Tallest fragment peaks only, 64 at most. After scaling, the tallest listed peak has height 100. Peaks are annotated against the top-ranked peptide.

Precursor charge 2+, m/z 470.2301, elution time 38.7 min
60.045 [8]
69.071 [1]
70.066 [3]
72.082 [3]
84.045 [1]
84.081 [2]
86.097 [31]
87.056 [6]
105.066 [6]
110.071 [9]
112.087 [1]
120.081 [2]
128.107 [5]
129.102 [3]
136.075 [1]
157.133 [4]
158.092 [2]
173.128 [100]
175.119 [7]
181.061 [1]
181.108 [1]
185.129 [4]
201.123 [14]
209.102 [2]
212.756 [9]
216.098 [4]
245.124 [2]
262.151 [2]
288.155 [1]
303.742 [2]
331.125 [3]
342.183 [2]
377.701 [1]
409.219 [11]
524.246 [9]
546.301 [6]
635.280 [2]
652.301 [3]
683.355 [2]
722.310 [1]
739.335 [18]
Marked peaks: 60.045 -> a1 | 84.045 -> immonium Q-NH3 | 86.097 -> immonium L/I | 112.087 -> immonium R-NH3 | 120.081 -> immonium F | 158.092 -> y1-NH3 | 173.128 -> a2 | 175.119 -> y1 | 201.123 -> b2 | 216.098 -> internal-SQ | 245.124 -> y2-NH3 | 262.151 -> y2 | 288.155 -> b3 | 331.125 -> internal-SQD | 409.219 -> y3 | 524.246 -> y4 | 635.280 -> y5-NH3 | 652.301 -> y5 | 722.310 -> y6-NH3 | 739.335 -> y6
Proposed sequence: SISQDFSR (near certain)
Mods: none; Chemical formula: C39H62N12O15; Monoisotopic mass: 938.4458 Da; Precursor mass error: -0.1 ppm; Cleavages seen: 6 of 7; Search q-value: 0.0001; From protein: Uncharacterized conserved protein with an alpha/beta hydrolase fold (R53137_KAKDMLNK_00779, A0ABN9YUK2); Location: 287-294; Protein's organism: Fructobacillus tropaeoli; Observed mass: 938.446 Da; Residues whose order the peaks leave open: S1-I2

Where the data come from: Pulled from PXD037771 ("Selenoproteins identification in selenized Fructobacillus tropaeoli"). Derived from Fructobacillus tropaeoli. Recorded for this sample: strain: CRL 2034; material: cell-free extract; medium: MRSf; time: 24 h growth; extract: size-exclusion chromatography selenium peak fraction, trypsin digest. Proteins were cut into peptides with trypsin. The measurements used Q Exactive HF as the mass spectrometer and HCD for fragmentation.